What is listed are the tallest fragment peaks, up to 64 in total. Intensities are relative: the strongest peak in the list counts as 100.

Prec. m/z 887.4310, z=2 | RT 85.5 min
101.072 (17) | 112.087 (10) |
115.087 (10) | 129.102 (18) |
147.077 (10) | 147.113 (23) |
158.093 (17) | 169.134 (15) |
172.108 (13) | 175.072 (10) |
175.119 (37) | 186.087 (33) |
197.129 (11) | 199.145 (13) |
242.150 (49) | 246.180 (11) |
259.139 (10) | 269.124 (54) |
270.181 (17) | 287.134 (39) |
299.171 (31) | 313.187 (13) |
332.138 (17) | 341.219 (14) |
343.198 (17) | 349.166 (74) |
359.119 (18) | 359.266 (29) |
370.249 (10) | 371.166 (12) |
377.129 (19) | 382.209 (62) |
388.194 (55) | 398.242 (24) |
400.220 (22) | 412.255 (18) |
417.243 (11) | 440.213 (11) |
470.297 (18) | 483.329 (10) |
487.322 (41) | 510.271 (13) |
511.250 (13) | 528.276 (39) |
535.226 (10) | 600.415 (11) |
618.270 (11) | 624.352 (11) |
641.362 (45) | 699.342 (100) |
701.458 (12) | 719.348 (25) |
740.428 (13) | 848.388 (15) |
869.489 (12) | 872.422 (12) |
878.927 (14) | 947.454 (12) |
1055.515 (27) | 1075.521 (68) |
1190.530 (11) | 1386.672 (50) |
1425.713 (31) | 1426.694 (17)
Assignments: 175.12 y1; 349.17 y2; 535.23 y4; 719.35 y6; 848.39 y7; 947.45 y8; 1075.52 y9; 1190.53 y10; 1386.67 y12; 175.07 b2; 388.19 b4; 699.34 b7; 1055.52 b10; 1425.71 b14; 158.09 y1-NH3; 332.14 y2-NH3; 371.17 b4-NH3; 147.08 a2; 878.93 parent-NH3++; 242.15 int LAG; 440.21 int PVDQ; 101.07 Imm-Q; 112.09 Imm-R-NH3
First choice: SSGRPVDQVELAGEC(+71.04)R 90%
Molecular formula: C71H120N24O27S
Calculated mass: 1772.8475 Da
Precursor error: -0.1 ppm
Intensity explained: 45%
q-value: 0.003
Species: Bordetella bronchiseptica

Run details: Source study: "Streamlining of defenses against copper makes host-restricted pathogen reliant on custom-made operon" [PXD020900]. Organism(s): Bordetella bronchiseptica. Experimental condition: material: cells; medium: Stainer-Scholte medium. The digestion used trypsin. MS/MS acquired on Q Exactive.